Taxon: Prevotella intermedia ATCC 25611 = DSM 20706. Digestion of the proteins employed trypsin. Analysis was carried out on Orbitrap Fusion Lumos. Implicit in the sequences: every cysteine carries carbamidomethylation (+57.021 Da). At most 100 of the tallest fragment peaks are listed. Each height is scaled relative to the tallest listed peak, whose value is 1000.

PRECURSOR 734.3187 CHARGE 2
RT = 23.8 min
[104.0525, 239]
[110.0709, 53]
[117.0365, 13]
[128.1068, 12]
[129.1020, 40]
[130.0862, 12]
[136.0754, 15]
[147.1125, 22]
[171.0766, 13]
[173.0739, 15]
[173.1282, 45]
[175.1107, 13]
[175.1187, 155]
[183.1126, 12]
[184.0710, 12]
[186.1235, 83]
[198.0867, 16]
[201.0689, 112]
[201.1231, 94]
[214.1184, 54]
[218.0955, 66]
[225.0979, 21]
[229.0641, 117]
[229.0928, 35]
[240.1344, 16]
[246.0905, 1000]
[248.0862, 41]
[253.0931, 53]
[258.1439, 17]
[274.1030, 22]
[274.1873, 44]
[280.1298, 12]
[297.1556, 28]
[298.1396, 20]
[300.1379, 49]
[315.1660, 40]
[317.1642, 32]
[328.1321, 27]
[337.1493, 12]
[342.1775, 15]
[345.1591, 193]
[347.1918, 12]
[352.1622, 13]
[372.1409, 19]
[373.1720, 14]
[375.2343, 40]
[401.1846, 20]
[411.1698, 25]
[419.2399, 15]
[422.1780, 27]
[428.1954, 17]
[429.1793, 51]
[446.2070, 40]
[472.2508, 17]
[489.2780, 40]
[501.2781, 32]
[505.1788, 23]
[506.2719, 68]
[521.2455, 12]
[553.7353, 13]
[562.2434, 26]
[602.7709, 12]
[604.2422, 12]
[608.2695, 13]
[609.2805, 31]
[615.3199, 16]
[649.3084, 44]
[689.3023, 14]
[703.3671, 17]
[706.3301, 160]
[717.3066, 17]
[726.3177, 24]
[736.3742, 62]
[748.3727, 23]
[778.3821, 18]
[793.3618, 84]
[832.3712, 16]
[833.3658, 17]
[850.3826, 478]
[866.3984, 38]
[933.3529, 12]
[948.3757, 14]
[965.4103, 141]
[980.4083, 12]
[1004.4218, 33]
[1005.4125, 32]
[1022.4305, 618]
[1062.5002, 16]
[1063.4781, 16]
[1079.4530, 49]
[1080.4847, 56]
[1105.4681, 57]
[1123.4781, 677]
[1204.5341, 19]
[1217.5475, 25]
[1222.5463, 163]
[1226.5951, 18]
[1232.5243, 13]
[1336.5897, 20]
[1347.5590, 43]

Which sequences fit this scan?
{"MNVTGDGSGCNTVR": "confident, 99%"}

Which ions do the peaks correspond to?
104.0525 immonium M; 173.1282 internal VT-CO; 175.1187 y1; 183.1126 internal VT-H2O; 186.1235 internal NV-CO; 201.1231 internal VT; 214.1184 internal NV; 218.0955 a2; 229.0641 b2-NH3; 240.1344 internal VTG-H2O; 246.0905 b2; 258.1439 internal VTG; 274.1030 internal TGD; 274.1873 y2; 297.1556 internal NVT-H2O; 315.1660 internal NVT; 317.1642 a3; 328.1321 b3-NH3; 345.1591 b3; 373.1720 internal VTGD; 375.2343 y3; 428.1954 b4-H2O; 429.1793 b4-NH3; 446.2070 b4; 472.2508 y4-NH3; 489.2780 y4; 553.7353 y11-NH3^2; 562.2434 y11^2; 602.7709 y12-H2O^2; 649.3084 y5; 689.3023 y6-NH3; 706.3301 y6; 793.3618 y7; 832.3712 y8-H2O; 850.3826 y8; 948.3757 y9-NH3; 965.4103 y9; 1004.4218 y10-H2O; 1005.4125 y10-NH3; 1022.4305 y10; 1105.4681 y11-H2O; 1123.4781 y11; 1204.5341 y12-H2O; 1222.5463 y12; 1336.5897 y13
Likely co-fragmented peptide: NNLNSM[Oxidation]YNPQTR/2 at m/z 734.33, with 229.0928 b2; 342.1775 b3; 501.2781 y4; 615.3199 y5; 778.3821 y6